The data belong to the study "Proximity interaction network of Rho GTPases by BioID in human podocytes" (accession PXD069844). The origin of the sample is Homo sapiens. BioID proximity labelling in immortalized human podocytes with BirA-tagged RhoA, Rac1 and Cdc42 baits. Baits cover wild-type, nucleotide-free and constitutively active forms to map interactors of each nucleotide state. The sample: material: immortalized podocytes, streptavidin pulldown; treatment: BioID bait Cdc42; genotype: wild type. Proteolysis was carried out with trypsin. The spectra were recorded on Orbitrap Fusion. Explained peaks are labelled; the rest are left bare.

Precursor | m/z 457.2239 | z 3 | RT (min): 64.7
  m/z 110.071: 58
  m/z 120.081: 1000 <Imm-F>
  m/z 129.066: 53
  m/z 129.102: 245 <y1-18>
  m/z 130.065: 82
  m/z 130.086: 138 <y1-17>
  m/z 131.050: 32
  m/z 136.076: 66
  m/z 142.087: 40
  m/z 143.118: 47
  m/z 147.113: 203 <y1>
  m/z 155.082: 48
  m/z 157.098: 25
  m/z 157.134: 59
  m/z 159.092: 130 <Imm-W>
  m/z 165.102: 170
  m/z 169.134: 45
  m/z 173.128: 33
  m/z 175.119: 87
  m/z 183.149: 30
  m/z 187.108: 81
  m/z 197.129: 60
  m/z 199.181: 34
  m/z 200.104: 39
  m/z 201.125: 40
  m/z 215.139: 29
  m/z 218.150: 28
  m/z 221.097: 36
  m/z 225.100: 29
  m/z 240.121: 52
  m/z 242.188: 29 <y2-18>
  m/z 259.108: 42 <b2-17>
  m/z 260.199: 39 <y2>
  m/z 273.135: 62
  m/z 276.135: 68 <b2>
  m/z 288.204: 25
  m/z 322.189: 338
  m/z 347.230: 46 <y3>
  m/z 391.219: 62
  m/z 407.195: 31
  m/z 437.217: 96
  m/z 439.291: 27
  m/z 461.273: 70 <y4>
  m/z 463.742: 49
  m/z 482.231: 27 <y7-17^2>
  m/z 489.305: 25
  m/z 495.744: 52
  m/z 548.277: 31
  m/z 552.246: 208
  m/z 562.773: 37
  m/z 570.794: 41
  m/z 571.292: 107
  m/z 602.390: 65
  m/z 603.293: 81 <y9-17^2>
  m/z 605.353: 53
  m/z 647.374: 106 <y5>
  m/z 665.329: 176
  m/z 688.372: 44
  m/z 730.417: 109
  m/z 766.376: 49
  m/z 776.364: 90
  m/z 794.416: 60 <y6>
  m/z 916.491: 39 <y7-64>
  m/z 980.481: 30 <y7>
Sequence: FQNWM[+15.9949]K[+58.0055]NSLK
Match confidence: 75%
Runners-up: -
Neutral mass: 1368.650 Da